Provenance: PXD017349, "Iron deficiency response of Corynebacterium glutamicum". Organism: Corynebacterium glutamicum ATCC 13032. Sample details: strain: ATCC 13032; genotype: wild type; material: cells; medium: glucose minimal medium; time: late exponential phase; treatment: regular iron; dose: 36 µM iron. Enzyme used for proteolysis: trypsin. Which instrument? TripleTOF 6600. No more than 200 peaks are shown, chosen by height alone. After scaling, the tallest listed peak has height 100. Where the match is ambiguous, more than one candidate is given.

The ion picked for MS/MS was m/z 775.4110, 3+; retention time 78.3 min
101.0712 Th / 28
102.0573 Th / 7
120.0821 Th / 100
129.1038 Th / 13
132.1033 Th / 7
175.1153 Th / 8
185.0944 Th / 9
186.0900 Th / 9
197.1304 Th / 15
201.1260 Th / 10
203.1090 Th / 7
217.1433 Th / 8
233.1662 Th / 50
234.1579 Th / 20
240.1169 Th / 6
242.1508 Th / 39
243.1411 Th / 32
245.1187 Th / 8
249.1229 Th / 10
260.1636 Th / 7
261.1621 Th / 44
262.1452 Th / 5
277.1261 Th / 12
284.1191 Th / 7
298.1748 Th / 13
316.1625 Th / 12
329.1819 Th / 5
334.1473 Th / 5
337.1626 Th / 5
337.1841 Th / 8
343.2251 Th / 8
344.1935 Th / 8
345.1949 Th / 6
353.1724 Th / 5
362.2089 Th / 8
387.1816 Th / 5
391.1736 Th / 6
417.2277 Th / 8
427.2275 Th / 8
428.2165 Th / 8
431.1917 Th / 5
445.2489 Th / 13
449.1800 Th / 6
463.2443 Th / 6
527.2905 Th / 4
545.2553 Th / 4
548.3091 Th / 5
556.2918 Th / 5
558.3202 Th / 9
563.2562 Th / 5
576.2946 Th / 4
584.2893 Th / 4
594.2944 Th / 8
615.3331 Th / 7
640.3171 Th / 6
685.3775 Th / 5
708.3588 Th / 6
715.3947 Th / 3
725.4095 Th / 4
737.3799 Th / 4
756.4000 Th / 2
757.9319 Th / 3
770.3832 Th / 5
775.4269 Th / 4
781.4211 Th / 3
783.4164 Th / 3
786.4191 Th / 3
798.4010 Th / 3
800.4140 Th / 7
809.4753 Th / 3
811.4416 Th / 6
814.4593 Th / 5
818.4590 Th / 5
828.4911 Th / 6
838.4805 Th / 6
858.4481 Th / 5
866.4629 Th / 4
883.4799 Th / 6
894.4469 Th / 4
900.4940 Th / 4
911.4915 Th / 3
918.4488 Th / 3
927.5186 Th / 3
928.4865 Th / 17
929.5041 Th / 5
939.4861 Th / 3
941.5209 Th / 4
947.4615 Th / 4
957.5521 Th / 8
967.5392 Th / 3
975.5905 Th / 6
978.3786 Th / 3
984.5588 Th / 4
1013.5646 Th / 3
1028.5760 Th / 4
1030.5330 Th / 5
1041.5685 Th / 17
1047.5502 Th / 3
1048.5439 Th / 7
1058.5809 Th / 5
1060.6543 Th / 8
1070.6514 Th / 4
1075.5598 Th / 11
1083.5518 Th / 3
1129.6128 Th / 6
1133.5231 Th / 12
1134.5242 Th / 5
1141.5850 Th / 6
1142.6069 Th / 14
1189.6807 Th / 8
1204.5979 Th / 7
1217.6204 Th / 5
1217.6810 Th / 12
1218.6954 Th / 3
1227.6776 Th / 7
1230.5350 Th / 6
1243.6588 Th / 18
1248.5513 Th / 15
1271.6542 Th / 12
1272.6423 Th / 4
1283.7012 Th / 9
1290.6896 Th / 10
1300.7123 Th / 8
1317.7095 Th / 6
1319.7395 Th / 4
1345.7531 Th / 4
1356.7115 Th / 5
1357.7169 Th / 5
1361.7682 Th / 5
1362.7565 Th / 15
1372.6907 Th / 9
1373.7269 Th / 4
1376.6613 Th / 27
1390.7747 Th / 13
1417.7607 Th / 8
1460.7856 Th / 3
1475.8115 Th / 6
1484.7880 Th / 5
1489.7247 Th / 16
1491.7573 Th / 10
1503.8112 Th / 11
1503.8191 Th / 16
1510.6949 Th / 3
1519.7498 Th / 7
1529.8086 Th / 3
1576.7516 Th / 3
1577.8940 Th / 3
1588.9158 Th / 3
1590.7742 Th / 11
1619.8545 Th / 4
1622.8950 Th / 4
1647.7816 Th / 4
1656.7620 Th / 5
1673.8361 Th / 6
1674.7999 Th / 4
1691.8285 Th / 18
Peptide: FLTTIKDRLETANFEGDLQL (prob. 80%)
Neutral mass: 2323.211 Da
Fragment matches: 132.1033: y1, 260.1636: y2, 261.1621: b2, 362.2089: b3, 1217.6810: b10, 1503.8191: b13, 242.1508: y2-H2O, 527.2905: y5-H2O, 344.1935: b3-H2O, 445.2489: b4-H2O, 558.3202: b5-H2O, 957.5521: b8-H2O, 1070.6514: b9-H2O, 1300.7123: b11-H2O, 233.1662: a2, 101.0712: imm Q, 120.0821: imm F